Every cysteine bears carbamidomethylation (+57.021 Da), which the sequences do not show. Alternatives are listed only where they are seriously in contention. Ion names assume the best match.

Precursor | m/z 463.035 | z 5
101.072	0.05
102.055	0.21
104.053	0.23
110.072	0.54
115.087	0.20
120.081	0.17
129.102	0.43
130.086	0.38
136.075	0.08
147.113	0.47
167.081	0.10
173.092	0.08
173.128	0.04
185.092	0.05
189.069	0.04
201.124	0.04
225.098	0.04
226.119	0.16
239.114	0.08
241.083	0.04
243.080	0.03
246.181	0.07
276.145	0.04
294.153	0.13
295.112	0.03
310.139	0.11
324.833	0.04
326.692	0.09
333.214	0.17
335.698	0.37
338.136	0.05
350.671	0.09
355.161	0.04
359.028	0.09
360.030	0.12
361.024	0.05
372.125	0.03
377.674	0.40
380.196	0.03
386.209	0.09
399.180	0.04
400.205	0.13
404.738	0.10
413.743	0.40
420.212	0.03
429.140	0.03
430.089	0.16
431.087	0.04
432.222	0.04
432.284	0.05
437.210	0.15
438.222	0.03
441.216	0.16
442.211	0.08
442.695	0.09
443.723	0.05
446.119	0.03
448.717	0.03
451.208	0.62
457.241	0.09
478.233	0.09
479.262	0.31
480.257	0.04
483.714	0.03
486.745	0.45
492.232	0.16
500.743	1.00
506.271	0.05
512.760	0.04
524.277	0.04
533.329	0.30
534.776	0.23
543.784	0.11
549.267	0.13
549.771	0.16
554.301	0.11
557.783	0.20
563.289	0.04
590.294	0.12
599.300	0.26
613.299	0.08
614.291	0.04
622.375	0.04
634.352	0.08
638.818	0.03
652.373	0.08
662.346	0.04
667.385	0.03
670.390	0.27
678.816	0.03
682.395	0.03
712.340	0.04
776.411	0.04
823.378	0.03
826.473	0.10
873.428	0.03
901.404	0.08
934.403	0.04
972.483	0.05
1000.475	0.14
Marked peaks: 500.74 b8++, 451.21 b7++, 110.07 immonium H, 147.11 y1, 129.10 y1-H2O, 377.67 b6++, 413.74 y8++, 130.09 y1-NH3, 335.70 y6++, 479.26 y9++, 533.33 y5, 670.39 y6, 599.30 y11-NH3++, 534.78 y10-H2O++, 104.05 immonium M, 102.06 immonium E, 120.08 immonium F, 333.21 y3, 492.23 b8-NH3++, 549.77 b9++ 13C, 226.12 PQ internal, 1000.48 b8, 549.27 b9++, 543.78 y10++, 826.47 y8, 404.74 y8-H2O++, 326.69 y6-H2O++, 442.70 b7-NH3++, 613.30 b10++, 652.37 y6-H2O, 901.40 b7, 239.11 HT internal, 246.18 y2, 432.28 y4, 101.07 immonium Q, 972.48 a8, 173.13 TV-CO internal, 225.10 SH internal, 355.16 PQE internal, 189.07 MG internal, 241.08 b4-H2O++, 201.12 TV internal
Proposed sequence: NSHCVRFVPQEMGVHTVSVK
Confidence in the match: 0.99
Alternative assignments: none
Explained intensity: 67% | Protein match: Filamin-B (FLNB, O75369) | Protein positions: 2151-2170 | Protein's organism: Homo sapiens | Observed mass: 2310.139 Da

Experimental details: Sampled organism(s): Homo sapiens. Conditions of this sample: method: Q Exactive, LC-MS/MS. Digested with trypsin. Peptide fragmentation: HCD.